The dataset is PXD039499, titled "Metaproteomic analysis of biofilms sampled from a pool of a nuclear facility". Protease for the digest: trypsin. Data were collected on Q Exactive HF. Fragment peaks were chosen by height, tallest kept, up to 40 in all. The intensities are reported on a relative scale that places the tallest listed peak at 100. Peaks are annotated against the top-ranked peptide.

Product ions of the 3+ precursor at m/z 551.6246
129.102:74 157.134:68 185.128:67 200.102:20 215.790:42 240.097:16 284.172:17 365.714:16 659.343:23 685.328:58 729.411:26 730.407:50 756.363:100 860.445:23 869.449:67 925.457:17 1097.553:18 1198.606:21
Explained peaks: y(2)+ +HK 284.172, y(6)+ 685.328, y(7)+ +A 756.363, y(8)+ +I 869.449, y(10)+ +DI 1097.553, y(11)+ +T 1198.606, b(2)+ +IA 185.128, y(1)-H2O+ 129.102, a(2)+ 157.134, int. AQ 200.102
Top hit: IAAAQTDIIASQDAHK
Probability: 90%
Competing matches: none close
Mods: none; Formula: C70H117N21O25; Mass error: -0.6 ppm; Intensity explained: 70%; Bonds covered: 7 of 15; Neutral mass: 1651.852 Da; Residues the ladder does not order: I1-A2, A3-Q5, D7-I8, S11-A14, H15-K16